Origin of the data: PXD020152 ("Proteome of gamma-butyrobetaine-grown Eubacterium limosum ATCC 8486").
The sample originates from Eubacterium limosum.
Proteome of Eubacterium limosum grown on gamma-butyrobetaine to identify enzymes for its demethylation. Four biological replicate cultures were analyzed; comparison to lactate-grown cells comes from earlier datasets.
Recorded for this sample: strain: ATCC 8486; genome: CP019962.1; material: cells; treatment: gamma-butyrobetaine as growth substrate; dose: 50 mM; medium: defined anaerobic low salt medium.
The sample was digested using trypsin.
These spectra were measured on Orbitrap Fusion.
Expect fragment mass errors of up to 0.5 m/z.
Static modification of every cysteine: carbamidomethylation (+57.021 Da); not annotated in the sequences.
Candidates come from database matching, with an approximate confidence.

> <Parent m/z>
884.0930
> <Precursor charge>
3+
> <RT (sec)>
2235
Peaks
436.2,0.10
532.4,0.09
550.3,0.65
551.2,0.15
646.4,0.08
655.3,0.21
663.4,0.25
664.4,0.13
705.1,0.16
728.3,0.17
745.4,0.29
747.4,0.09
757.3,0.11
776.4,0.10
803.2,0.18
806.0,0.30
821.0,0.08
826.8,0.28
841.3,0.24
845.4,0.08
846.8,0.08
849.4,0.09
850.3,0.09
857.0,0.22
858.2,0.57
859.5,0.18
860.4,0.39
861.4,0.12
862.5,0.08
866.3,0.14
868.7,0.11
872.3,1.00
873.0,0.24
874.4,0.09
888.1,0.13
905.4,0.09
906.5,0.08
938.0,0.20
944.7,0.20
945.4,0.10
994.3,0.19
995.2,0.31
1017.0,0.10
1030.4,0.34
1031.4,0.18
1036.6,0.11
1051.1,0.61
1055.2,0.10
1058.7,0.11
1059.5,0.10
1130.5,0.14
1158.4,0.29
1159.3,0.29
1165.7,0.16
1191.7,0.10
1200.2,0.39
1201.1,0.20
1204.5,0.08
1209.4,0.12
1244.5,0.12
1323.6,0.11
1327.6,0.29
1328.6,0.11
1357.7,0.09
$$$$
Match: QCDIDIIGDPTVSAEMELINTTSK (prob. 0.99)
Precursor mass error: +2.2 ppm | Share of listed intensity explained: 43% | Bond coverage: 12 of 23 | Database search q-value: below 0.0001 | Observed mass: 2649.257 Da
Annotated peaks: 436.2: y4, 550.3: y5, 551.2: y5+i, 655.3: b12-H2O^2, 663.4: y6, 728.3: b6-NH3, 745.4: b6, 776.4: y7, 841.3: b7-NH3, 858.2: b7, 868.7: y16^2, 905.4: y8, 938.0: b17^2, 1030.4: b9, 1031.4: b9+i, 1036.6: y9, 1051.1: b19^2, 1165.7: y10, 1200.2: b22-H2O^2, 1323.6: y12, 1327.6: b12, 1328.6: b12+i